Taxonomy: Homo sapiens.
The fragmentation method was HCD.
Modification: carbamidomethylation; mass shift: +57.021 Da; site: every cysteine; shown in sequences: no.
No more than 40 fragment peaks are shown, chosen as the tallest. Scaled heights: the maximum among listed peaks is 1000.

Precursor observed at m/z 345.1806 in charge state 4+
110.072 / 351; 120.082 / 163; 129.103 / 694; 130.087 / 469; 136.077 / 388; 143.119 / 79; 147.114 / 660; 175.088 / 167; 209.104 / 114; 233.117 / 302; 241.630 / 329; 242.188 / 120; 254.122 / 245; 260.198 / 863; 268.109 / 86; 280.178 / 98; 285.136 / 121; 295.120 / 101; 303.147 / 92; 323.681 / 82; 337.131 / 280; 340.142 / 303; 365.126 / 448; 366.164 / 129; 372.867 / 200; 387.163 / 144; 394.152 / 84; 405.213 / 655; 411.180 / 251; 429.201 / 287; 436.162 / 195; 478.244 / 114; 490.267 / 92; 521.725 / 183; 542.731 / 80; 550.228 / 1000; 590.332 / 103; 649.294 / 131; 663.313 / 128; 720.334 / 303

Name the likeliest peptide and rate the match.
NFHAVYRDDLK
ID confidence: 0.99
Competing matches: none close

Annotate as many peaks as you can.
550.228 = int YRDD | 260.198 = y2 | 129.103 = y1-H2O | 147.114 = y1 | 405.213 = y6²⁺ | 130.087 = y1-NH3 | 136.077 = imm Y | 110.072 = imm H | 372.867 = y9³⁺ | 120.082 = imm F | 387.163 = int RDD | 242.188 = y2-H2O | 490.267 = y8²⁺ | 323.681 = y5²⁺